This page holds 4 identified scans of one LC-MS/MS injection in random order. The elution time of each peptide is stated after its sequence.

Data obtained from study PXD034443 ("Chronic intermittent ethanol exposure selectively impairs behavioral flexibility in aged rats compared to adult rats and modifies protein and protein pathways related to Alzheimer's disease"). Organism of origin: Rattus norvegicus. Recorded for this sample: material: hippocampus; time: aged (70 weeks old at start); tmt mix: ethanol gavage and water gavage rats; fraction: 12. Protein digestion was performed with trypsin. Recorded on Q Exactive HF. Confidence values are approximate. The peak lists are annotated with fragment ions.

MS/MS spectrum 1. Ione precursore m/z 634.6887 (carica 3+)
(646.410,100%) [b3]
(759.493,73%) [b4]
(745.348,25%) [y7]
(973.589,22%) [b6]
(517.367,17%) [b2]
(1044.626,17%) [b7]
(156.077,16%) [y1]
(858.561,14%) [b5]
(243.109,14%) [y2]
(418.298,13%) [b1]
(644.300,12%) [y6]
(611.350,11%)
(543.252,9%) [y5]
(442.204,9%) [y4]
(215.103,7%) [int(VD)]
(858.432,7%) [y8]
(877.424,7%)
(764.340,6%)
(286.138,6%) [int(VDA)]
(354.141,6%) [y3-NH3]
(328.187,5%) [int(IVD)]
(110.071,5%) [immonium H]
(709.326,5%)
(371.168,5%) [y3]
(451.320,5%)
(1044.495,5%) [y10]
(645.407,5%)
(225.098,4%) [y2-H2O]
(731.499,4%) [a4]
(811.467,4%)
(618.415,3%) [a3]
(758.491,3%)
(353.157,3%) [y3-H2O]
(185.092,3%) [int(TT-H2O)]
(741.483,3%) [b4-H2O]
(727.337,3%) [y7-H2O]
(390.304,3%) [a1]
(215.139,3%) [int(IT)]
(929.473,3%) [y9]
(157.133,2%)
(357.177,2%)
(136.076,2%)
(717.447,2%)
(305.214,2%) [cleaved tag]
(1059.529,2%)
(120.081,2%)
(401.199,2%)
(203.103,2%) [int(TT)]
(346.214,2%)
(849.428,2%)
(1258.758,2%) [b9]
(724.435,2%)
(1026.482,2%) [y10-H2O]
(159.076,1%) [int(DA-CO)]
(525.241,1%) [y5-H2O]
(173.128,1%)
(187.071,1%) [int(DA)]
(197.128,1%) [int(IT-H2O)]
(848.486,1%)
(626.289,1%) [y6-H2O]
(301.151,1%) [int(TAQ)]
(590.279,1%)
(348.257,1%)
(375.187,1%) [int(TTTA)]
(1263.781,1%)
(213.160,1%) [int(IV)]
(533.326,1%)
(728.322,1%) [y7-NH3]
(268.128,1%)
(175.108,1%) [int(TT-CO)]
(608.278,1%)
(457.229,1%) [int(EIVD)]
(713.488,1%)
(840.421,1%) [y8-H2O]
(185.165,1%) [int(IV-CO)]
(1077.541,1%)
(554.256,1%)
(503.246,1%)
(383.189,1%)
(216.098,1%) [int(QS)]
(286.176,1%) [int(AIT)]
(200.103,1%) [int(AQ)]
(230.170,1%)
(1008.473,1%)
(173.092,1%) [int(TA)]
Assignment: [TMTpro]-IVEIVDAITTTAQSH 0.99
Eluted at 100.6 min

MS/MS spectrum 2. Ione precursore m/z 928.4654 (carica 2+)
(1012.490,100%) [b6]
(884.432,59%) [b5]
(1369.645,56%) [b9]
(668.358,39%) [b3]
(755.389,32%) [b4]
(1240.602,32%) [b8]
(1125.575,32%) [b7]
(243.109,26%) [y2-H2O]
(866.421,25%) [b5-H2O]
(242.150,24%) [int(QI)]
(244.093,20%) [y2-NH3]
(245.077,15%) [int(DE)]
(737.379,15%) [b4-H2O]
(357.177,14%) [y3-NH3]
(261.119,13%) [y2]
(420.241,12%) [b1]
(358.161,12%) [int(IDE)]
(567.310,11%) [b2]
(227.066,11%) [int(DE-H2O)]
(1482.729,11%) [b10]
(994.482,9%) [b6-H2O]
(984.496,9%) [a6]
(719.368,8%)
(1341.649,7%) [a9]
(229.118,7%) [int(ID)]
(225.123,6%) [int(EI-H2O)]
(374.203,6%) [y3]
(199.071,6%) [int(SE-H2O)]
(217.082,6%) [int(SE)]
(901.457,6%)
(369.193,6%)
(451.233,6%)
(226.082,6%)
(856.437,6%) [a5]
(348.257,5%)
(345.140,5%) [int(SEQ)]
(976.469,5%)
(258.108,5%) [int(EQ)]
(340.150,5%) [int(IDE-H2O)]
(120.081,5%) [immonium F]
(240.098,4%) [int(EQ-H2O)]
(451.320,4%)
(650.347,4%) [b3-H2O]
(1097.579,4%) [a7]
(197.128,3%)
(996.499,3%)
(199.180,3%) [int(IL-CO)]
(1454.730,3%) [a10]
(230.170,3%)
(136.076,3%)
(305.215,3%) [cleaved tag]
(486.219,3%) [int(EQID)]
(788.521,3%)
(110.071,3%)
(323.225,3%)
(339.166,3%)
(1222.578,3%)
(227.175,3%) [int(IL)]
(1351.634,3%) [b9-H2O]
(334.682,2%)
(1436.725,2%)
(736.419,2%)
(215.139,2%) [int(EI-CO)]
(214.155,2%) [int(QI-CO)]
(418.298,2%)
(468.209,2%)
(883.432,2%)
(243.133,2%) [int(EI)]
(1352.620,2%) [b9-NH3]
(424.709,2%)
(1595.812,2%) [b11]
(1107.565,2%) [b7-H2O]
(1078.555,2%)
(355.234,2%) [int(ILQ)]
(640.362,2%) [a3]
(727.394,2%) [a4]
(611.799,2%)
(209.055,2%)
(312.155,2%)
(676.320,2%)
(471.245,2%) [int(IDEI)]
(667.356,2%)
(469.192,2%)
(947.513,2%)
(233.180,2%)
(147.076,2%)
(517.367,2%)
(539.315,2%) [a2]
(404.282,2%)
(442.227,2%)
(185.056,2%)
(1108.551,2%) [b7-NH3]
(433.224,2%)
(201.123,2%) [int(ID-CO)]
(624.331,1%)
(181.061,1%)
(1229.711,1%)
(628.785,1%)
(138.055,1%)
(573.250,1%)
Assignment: [TMTpro]-DFTSEQIDEILQN 0.99
Eluted at 94.8 min

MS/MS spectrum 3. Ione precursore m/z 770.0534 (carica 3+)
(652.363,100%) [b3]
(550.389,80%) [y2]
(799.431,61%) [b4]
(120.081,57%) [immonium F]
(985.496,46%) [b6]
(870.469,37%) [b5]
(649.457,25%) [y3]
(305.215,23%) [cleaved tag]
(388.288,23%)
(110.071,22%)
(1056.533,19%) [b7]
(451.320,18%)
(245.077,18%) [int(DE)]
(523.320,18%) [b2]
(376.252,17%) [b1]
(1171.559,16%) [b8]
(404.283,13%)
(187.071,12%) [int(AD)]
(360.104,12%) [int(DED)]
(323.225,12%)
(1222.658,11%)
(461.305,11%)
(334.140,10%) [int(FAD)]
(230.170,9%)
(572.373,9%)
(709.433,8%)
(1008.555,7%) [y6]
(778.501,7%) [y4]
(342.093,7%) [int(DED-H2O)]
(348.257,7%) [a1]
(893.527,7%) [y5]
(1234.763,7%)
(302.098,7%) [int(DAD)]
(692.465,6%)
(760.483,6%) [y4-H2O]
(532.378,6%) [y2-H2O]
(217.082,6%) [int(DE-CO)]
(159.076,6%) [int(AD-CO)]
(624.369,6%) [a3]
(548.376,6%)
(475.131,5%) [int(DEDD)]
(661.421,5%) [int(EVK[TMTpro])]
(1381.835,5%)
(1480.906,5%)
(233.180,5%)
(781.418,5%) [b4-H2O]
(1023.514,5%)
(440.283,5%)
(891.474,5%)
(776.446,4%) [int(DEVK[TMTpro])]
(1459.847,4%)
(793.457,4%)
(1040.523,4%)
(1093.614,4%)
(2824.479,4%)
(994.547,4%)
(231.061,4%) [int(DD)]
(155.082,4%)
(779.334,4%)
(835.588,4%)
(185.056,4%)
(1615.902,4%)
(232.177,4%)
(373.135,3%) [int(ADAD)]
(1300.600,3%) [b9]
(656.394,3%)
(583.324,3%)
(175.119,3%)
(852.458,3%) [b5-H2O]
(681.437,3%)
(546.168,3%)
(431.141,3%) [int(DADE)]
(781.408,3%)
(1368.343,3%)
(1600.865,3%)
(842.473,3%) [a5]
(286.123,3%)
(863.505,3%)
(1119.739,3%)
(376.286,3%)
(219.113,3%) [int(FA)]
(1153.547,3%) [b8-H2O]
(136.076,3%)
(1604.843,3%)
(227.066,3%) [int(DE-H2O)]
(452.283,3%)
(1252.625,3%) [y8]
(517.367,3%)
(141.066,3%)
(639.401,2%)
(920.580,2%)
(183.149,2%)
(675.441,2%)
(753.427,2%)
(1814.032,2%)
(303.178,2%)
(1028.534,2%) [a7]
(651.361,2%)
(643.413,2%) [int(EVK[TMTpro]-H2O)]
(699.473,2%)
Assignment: [TMTpro]-AFEFADADEDDEVK[TMTpro]V 0.99
Eluted at 82.1 min

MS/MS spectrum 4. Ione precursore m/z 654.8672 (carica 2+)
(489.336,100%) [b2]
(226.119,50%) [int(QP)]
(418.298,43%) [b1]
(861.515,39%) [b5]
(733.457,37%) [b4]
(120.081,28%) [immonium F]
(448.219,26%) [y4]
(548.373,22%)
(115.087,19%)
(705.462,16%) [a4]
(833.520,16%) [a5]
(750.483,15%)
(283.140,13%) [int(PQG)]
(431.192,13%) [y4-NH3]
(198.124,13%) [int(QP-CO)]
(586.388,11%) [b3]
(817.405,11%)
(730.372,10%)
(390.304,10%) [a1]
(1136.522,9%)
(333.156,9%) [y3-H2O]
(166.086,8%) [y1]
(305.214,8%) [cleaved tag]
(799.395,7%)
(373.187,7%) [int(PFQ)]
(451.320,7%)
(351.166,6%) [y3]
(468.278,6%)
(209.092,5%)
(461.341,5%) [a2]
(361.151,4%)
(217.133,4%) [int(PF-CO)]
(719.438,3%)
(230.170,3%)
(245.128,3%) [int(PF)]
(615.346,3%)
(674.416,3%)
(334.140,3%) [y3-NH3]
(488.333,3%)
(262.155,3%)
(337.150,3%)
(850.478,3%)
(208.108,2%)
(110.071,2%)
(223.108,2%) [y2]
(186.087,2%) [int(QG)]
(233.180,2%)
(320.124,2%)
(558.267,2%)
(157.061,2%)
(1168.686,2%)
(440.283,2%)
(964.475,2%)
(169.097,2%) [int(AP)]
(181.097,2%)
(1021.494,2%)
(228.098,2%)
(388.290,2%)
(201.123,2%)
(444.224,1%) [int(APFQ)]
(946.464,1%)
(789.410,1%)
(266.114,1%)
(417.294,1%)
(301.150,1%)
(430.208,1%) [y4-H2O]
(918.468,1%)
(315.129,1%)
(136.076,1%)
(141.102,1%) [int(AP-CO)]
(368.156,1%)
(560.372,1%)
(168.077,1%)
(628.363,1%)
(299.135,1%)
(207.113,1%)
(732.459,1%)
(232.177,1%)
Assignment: [TMTpro]-LAPFQPQGF 0.99
Eluted at 93.2 min